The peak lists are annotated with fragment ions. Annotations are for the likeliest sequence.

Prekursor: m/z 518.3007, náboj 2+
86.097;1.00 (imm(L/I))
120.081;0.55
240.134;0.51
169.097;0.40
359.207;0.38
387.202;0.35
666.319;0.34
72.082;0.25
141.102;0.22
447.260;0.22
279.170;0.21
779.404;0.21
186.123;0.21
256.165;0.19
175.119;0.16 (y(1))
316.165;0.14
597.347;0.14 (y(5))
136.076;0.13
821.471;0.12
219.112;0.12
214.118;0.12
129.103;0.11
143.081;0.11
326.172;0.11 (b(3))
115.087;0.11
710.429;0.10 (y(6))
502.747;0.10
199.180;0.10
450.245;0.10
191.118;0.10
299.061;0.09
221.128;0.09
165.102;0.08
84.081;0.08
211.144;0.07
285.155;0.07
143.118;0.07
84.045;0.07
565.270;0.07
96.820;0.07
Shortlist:
1) DPLLALTHR: 90%
Modified residues: none; Chemical formula: C46H78N14O13; Calculated monoisotopic mass: 1034.5873 Da; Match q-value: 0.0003; Residues whose order the peaks leave open: D1-L3, A5-H8

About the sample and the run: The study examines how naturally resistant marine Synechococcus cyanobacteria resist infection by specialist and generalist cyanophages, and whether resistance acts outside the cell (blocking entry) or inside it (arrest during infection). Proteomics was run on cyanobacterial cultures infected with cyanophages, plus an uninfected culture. Recorded for this sample: organism: Synechococcus; treatment: cyanophage infection. Proteolysis: trypsin. Which instrument and fragmentation? Q Exactive and HCD.